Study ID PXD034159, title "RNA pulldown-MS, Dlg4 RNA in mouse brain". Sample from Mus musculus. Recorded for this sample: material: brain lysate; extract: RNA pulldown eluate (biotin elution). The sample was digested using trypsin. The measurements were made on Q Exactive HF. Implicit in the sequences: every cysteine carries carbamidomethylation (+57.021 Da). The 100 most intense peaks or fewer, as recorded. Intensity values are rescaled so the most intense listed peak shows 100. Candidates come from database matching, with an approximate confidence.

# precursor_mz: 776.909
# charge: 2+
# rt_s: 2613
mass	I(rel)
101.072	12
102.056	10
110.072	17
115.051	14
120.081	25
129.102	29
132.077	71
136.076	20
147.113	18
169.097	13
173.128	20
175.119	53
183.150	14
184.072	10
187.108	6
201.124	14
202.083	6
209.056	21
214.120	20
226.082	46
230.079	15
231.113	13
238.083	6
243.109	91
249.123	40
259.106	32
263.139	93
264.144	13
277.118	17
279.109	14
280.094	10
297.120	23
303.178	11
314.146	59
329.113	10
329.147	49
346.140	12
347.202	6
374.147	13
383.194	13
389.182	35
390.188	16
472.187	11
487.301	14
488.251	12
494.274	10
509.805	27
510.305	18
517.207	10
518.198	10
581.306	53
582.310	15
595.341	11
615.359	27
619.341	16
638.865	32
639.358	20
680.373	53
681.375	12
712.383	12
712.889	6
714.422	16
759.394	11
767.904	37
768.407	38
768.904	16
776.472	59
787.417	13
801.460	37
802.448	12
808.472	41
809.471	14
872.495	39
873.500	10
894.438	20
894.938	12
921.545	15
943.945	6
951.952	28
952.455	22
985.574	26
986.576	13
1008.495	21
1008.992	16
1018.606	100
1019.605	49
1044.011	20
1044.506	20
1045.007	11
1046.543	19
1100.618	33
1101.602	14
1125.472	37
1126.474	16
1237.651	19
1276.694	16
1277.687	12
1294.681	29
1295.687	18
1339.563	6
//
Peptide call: EFSGNPIKVSFATR (0.99)
Calculated mass: 1551.8045 Da | Share of listed intensity explained: 34% | Backbone bonds with an ion: 11 of 13 | Observed mass: 1551.803 Da | Stretches of unproven order: G4-N5, A12-T13
Marked peaks:
- a1, 102.056
- imm. F, 120.081
- y1, 175.119
- a2, 249.123
- b2-H2O, 259.106
- b2, 277.118
- b3-H2O, 346.140
- y3, 347.202
- y4, 494.274
- y9 2+, 509.805
- y9 2+ M+1, 510.305
- b5-H2O, 517.207
- b5-NH3, 518.198
- y5, 581.306
- y5 M+1, 582.310
- y11 2+, 595.341
- y12 2+, 638.865
- y6, 680.373
- y6 M+1, 681.375
- y13 2+, 712.383
- y13 2+ M+1, 712.889
- precursor-H2O 2+, 767.904
- precursor-H2O 2+ M+1, 768.407
- precursor-H2O 2+ M+2, 768.904
- y7, 808.472
- y7 M+1, 809.471
- y8, 921.545
- y9, 1018.606
- y9 M+1, 1019.605
- y12, 1276.694
- y12 M+1, 1277.687